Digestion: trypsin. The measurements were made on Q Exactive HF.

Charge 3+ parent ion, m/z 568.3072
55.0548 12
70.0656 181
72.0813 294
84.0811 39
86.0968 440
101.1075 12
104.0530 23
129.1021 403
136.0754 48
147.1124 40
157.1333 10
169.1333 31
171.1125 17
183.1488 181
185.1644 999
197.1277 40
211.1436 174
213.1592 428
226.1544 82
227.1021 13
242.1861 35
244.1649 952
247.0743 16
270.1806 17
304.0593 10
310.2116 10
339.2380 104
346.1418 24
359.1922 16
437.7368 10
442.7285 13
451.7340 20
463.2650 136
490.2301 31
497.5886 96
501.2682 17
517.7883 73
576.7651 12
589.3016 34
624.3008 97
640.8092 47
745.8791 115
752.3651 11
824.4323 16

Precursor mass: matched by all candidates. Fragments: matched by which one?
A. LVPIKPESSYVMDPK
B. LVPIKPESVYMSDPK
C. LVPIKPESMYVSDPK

LVPIKPESSYVMDPK, listed as A.

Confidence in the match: 0.99
Fragment assignments: 70.0656 imm. P; 72.0813 imm. V; 84.0811 imm. K-17; 86.0968 imm. L/I; 101.1075 imm. K; 104.0530 imm. M; 129.1021 y1-18; 136.0754 imm. Y; 147.1124 y1; 169.1333 int VP-28; 183.1488 int PI-28; 185.1644 a2; 197.1277 int VP; 211.1436 int PI; 213.1592 b2; 226.1544 y2-18; 227.1021 int PE; 242.1861 int IK; 244.1649 y2; 247.0743 int MD; 310.2116 b3; 339.2380 int PIK; 346.1418 int VMD; 359.1922 y3; 490.2301 y4; 497.5886 y13^3; 576.7651 y10^2; 589.3016 y5; 640.8092 y11^2; 745.8791 y13^2; 752.3651 y6